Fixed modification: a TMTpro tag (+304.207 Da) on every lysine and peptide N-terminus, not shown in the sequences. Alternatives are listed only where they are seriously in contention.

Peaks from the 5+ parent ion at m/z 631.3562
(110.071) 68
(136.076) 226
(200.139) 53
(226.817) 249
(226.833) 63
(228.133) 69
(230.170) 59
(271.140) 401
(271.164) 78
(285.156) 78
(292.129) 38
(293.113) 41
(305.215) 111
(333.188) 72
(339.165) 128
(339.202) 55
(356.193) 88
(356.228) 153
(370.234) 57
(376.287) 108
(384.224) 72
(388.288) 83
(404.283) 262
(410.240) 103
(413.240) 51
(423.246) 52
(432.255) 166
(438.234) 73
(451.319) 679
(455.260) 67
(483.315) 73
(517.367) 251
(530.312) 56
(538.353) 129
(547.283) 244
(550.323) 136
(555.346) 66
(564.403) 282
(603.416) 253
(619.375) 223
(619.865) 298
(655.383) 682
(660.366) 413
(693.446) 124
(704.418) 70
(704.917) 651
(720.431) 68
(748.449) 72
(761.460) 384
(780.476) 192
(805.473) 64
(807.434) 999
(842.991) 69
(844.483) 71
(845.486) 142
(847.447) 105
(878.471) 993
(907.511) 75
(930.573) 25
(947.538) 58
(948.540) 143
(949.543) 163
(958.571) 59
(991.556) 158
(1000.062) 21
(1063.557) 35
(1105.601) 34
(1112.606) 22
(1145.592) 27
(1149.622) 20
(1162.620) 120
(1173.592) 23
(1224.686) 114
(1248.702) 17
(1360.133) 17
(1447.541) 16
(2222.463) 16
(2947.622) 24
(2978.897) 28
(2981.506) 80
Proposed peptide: LKDGSEAVLYETTSGNVSEIK
Conf.: 99%
Mods: only the fixed ones
Formula: C120[13C]21H233N27[15N]6O46
Intensity explained: 36%
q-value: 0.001
Organism: Bdellovibrio bacteriovorus
Precursor neutral mass: 3151.745 Da
Order not shown by the fragments: L1-D3, G4-S5, T12-V17
Annotation: 451.32 y1; 564.40 y2; 693.45 y3; 780.48 y4; 483.32 b3++; 555.35 b5++; 619.87 b6++; 655.38 b7++; 704.92 b8++; 761.46 b9++; 842.99 b10++; 907.51 b11++; 271.14 GNV internal; 293.11 YE internal; 413.24 EAVL internal; 136.08 imm(Y); 305.22 cleaved tag

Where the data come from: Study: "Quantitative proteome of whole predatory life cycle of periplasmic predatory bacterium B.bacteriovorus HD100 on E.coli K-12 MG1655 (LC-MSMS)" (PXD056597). Taxonomy: Bdellovibrio bacteriovorus HD100. Sample details: strain: HD100 and K-12 MG1655; material: cell pellet; genotype: wild type; medium: Ca/HEPES buffer. The digestion used trypsin. MS/MS acquired on Orbitrap Fusion Lumos.